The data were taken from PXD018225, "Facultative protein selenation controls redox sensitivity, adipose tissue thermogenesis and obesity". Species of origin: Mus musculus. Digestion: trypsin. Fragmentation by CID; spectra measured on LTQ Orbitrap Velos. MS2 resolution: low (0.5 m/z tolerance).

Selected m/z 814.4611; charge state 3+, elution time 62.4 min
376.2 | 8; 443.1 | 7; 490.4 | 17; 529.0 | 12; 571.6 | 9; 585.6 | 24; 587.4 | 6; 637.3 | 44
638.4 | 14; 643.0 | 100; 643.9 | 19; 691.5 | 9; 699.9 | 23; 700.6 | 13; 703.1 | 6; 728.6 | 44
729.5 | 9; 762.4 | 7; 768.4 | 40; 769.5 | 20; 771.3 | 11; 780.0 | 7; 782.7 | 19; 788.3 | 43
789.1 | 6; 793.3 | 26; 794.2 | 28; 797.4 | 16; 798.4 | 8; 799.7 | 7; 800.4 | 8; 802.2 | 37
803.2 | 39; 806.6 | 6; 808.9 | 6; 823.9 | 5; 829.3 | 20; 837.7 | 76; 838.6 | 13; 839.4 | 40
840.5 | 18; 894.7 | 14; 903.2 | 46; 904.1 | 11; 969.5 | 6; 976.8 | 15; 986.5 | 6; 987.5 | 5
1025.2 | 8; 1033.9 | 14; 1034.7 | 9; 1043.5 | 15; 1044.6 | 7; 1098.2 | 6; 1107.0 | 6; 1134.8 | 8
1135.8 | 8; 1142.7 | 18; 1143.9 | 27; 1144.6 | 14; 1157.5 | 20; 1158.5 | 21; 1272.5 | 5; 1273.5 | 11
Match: (tmt)-K(tmt)LGQNGLDNGFAMFNK(tmt)
Posterior probability: 0.99
Molecular formula: C101[13C]12H180N25[15N]3O29S
Bonds covered: 11 of 15
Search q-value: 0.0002
Protein match: Peroxisomal acyl-coenzyme A oxidase 3 (Acox3, Q9EPL9)
Location: 250-265
Taxon: Mus musculus
Order not fixed by the main ion series: L2-G6
Peak identities: 376.2 y1 +K(tmt) | 490.4 y2 +N | 637.3 y3 +F | 768.4 y4 +M | 839.4 y5 +A | 986.5 y6 +F | 1043.5 y7 +G | 1157.5 y8 +N | 1272.5 y9 +D | 587.4 b1 +(tmt)-K(tmt) | 529.0 b6^2+ | 585.6 b7^2+ +L | 643.0 b8^2+ +D | 699.9 b9^2+ +N | 728.6 b10^2+ +G | 802.2 b11^2+ +F | 837.7 b12^2+ +A | 903.2 b13^2+ +M | 976.8 b14^2+ +F | 1033.9 b15^2+ +N | 969.5 y6-17 | 638.4 y3 isotope | 769.5 y4 isotope | 840.5 y5 isotope | 1044.6 y7 isotope